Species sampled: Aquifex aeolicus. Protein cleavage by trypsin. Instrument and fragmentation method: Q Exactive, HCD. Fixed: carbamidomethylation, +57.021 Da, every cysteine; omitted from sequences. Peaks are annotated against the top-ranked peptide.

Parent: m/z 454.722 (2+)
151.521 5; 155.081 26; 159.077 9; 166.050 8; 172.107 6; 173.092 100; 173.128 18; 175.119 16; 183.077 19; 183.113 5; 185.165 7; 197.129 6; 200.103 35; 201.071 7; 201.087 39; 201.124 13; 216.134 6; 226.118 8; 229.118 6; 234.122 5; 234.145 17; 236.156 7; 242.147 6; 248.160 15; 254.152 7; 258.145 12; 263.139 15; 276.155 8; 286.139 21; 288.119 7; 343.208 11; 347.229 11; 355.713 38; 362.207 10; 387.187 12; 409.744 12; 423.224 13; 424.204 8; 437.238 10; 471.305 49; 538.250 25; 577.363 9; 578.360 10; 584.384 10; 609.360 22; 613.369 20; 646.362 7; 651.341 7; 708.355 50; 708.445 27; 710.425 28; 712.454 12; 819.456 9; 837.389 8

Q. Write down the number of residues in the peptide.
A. A total of 8 residues.

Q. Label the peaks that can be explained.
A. a2 at 173.092 | b2-H2O at 183.077 | b2 at 201.087 | y2-H2O at 258.145 | y2 at 276.155 | int(GID) at 286.139 | y3 at 423.224 | y4 at 538.250 | y6 at 708.355

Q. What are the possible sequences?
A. AEGIDFEK
Match probability: 99%

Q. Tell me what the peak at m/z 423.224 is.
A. Peak m/z 423.224 -> y3: the last 3 residues (FEK), charge 1+.

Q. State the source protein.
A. Helicase HerA barrel domain-containing protein (aq_1682, O67593), residues 108 to 115.

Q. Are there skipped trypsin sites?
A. Missed sites: 0.